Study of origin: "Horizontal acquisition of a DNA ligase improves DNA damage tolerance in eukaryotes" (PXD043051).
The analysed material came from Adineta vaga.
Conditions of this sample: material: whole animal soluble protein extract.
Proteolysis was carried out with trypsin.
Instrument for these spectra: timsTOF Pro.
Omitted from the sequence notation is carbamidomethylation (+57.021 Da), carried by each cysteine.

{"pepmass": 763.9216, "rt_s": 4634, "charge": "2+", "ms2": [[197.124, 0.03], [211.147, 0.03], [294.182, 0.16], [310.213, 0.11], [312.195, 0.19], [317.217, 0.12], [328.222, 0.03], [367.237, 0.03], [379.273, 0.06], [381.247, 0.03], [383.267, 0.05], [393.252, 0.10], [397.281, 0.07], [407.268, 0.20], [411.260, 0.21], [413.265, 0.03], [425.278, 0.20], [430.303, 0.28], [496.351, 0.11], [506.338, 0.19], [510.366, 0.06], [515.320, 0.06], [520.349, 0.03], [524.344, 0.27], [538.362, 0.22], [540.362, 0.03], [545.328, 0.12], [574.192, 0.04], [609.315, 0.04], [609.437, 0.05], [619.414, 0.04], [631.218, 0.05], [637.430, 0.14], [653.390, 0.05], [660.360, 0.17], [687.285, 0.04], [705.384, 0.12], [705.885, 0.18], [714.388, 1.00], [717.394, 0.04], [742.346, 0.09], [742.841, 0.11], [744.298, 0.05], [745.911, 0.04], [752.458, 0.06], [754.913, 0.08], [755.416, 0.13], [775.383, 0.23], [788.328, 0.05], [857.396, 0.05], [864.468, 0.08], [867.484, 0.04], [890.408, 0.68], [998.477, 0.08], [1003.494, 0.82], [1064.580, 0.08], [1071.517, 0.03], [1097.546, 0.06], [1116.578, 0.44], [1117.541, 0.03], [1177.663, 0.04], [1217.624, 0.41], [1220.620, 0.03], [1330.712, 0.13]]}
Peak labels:
310.21: b3
317.22: y3
328.22: int LTL
383.27: a4
393.25: b4-H2O
411.26: b4
425.28: int PLTL
430.30: y4
496.35: a5
506.34: b5-H2O
524.34: b5
538.36: int PLTLI
545.33: y5
609.32: y11++
609.44: a6
619.41: b6-H2O
637.43: b6
653.39: int PLTLID
660.36: y6
705.38: y13-H2O++
705.89: y13-H2O++ isotope
714.39: y13++
752.46: b7
754.91: p-H2O++
755.42: p-NH3++
775.38: y7
867.48: b8
890.41: y8
1003.49: y9
1097.55: b10
1116.58: y10
1217.62: y11
1330.71: y12
Potential peptides: {"VPLTLIDDDDLGLK": "secure"}
Modified residues: none; Chemical formula: C68H115N15O24; Theoretical neutral mass: 1525.8239 Da; Mass error: +3.1 ppm; Share of listed intensity explained: 78%; Observed mass: 1525.829 Da
Probably mixed in: NAYISIFMAPSIAK, 2+, precursor 763.41. Ions: y5 515.32, y7 717.39, y8 864.47, y10 1064.58, y11 1177.66